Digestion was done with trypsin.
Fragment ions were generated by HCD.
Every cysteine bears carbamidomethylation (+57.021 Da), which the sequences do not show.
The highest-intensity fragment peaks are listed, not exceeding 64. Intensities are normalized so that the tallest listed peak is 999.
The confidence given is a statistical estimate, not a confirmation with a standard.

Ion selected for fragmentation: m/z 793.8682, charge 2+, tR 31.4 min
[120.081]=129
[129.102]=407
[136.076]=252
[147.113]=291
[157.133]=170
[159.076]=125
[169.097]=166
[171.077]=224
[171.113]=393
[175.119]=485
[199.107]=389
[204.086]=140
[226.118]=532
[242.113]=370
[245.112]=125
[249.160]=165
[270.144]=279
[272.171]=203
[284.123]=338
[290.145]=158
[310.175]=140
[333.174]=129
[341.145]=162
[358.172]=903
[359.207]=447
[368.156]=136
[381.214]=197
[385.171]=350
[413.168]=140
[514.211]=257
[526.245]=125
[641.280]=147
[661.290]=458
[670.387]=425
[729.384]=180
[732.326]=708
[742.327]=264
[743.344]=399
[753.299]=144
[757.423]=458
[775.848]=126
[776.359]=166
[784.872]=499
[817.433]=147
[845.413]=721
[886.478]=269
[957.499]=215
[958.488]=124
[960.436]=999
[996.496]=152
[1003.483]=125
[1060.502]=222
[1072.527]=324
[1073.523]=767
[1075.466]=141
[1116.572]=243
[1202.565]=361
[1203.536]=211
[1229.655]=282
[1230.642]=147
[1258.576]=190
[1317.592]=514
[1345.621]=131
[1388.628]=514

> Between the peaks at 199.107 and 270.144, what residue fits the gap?
The interval measures 71.037 and matches alanine (A), residue mass 71.037.

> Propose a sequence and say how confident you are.
TPADELDLANQEDR (prob. 0.99)

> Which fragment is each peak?
169.097 (PA internal) | 171.113 (a2) | 175.119 (y1) | 199.107 (b2) | 270.144 (b3) | 284.123 (PAD internal) | 290.145 (y2) | 385.171 (b4) | 413.168 (PADE internal) | 514.211 (b5) | 641.280 (PADELD internal) | 661.290 (y5) | 732.326 (y6) | 742.327 (b7) | 743.344 (y13^2+) | 845.413 (y7) | 960.436 (y8) | 1073.523 (y9) | 1202.565 (y10) | 1317.592 (y11) | 1388.628 (y12)

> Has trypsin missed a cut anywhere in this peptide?
It has none.